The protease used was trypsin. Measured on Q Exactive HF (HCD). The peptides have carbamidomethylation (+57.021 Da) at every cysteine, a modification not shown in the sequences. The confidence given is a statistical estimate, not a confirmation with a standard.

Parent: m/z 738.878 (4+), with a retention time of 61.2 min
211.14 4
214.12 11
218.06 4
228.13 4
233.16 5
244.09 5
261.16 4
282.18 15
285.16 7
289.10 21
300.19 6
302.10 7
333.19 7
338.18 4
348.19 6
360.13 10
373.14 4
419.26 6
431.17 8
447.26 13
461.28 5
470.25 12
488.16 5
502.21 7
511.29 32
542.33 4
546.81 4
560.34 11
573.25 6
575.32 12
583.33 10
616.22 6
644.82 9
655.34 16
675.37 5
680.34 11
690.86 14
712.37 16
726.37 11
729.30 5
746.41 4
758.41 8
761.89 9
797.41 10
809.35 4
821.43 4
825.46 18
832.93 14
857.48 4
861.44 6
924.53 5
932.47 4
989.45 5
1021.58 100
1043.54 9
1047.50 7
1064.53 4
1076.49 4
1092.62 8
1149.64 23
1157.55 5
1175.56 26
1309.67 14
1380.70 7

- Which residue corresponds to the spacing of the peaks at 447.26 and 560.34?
  The spacing of 113.08 matches leucine or isoleucine (L/I), whose residue mass is 113.08.

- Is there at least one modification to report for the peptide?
  Modifications to report: none.

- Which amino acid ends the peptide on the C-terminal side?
  Arginine, R.

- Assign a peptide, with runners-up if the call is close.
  {"VSLFIDADADQIAAAAACGAPVIELHTGR": "high"}

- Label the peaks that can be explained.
    1021.58 y9
  511.29 y9++
  1175.56 b11
  1149.64 y11
  289.10 internal ACG
  825.46 y7
  712.37 y6
  655.34 y12++
  282.18 b3-H2O
  832.93 y17++
  1309.67 y12
  690.86 y13++
  447.26 b4
  470.25 y4
  575.32 y11++
  214.12 internal AAA
  726.37 y14++
  560.34 b5
  797.41 y16++
  583.33 y5
  360.13 internal AACG
  761.89 y15++
  1092.62 y10
  333.19 y3
  302.10 internal DAD
  285.16 internal AAAA
  1380.70 y13
  1047.50 b10
  861.44 b8
  300.19 b3
  419.26 a4
  348.19 internal SLF
  244.09 internal DQ
  924.53 y8
  233.16 internal LF-CO
  1157.55 b11-H2O
  461.28 internal SLFI
  675.37 b6
  932.47 b9
  373.14 internal DADA
  746.41 b7
  218.06 internal CG
  261.16 internal LF
  546.81 y10++
  542.33 b5-H2O